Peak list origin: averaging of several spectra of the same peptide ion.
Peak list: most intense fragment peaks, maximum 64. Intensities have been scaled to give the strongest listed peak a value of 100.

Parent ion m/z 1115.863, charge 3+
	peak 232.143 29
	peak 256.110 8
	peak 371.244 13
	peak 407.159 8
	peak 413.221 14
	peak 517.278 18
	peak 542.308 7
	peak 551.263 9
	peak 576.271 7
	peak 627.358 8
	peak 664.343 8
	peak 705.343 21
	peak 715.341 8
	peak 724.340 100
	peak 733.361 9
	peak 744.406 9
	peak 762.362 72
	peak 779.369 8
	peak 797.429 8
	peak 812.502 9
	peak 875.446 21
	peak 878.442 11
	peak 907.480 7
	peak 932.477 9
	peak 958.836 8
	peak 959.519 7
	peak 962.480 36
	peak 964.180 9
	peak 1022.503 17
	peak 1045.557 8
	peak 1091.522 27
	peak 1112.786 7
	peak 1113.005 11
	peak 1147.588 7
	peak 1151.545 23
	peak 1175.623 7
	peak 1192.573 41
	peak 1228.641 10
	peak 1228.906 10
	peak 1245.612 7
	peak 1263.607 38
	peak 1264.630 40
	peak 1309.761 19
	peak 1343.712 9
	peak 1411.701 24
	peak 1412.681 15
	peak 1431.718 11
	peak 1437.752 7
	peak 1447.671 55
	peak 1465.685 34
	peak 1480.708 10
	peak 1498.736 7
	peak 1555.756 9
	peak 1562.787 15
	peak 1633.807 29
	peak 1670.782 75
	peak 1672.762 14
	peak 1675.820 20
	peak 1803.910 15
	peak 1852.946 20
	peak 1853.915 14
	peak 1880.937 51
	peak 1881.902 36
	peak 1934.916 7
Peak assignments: [(232.14, "y2"), (517.28, "y5"), (705.34, "y7"), (762.36, "y8"), (875.45, "y9"), (962.48, "y10"), (1091.52, "y11"), (1192.57, "y12"), (1263.61, "y13"), (1465.69, "y14"), (1675.82, "y16"), (1934.92, "y19"), (744.41, "b6"), (907.48, "b7"), (1022.50, "b8"), (1151.55, "b9"), (576.27, "b9++"), (1264.63, "b10"), (1411.70, "b11"), (1498.74, "b12"), (1555.76, "b13"), (1670.78, "b14"), (1880.94, "b16"), (1245.61, "y13-H2O"), (1447.67, "y14-H2O"), (724.34, "y14-H2O++"), (1480.71, "b12-H2O"), (1852.95, "a16"), (371.24, "int. LRT"), (407.16, "int. FSGD"), (413.22, "int. PIW[Oxidation]"), (1412.68, "b11 iso1")]
ID: FLRTPEYDELFSGDPIW[Oxidation]ATESIGGMGLDGR
Certainty: 0.99
Molecular formula: C149H221N37O49S
Calculated monoisotopic mass: 3344.5660 Da
Residues whose order the peaks leave open: F1-E6, P15-I16, G24-M25, G26-D28, G29-R30

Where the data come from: Taxonomy: Escherichia coli. Fragmentation | HCD.